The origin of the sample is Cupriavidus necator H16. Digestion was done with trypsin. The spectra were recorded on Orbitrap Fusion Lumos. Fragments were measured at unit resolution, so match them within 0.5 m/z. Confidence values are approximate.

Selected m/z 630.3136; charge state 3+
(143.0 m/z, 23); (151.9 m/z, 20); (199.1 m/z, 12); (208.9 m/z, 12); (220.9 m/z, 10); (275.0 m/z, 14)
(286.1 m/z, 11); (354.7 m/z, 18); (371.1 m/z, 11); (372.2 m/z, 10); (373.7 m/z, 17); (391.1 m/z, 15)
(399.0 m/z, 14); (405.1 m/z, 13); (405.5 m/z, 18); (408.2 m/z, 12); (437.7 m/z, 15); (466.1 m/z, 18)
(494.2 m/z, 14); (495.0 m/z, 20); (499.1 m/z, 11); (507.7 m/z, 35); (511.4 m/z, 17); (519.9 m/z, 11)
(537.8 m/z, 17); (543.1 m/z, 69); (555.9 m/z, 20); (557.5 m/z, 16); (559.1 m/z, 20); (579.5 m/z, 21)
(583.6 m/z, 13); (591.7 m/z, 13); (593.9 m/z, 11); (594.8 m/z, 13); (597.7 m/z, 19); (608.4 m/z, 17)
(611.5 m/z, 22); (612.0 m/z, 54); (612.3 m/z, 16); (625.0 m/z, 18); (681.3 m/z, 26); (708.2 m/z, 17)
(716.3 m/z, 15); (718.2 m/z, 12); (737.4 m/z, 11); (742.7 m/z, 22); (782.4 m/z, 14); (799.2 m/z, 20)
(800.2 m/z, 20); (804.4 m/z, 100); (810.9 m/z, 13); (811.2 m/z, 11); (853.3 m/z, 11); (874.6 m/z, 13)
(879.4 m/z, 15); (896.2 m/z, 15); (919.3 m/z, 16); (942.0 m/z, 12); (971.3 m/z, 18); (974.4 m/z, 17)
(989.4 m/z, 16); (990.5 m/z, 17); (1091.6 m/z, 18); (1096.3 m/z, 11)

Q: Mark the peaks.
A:
ion	m/z
b2	143.0
b4	405.1
y3	408.2
b11^2	543.1
b12^2	591.7
y5	608.4
y7	804.4
y9	990.5
y10	1091.6

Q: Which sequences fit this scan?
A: AAM(ox)DAGKHTADPVLSNFK
Chance of being right: 0.99

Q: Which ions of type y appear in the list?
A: y3, y5, y7, y9 and y10.